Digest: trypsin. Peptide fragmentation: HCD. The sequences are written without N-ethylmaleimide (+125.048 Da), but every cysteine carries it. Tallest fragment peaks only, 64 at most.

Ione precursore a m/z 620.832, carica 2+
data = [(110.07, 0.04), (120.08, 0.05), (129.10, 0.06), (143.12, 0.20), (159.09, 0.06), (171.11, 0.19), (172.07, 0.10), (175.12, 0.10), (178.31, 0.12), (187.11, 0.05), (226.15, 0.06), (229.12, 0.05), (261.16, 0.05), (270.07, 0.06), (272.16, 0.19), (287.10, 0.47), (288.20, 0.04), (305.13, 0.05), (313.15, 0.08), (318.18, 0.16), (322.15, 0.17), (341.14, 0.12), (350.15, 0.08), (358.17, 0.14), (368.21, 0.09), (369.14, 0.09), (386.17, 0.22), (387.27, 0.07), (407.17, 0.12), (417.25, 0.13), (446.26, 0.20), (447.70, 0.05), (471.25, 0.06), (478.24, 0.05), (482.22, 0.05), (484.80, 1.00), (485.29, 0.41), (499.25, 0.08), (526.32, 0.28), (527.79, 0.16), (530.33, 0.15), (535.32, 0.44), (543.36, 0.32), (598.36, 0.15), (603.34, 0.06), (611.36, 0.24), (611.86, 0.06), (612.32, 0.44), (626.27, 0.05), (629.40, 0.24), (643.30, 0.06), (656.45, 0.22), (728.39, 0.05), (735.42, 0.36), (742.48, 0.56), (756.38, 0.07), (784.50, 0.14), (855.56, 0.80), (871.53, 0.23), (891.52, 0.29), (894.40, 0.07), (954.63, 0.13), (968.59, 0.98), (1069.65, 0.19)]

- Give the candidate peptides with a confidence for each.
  {"WYGVHLPNVR": "99%"}

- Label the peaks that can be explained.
  612.32 → p-17(2+)
485.29 → y4
735.42 → y6
891.52 → y8
446.26 → y8(2+)
322.15 → b5(2+)
527.79 → y9(2+)
598.36 → y5
407.17 → b3
175.12 → y1
368.21 → y6(2+)
350.15 → b2
313.15 → b5-18(2+)
756.38 → b6
159.09 → immonium W
643.30 → b5
728.39 → a6
110.07 → immonium H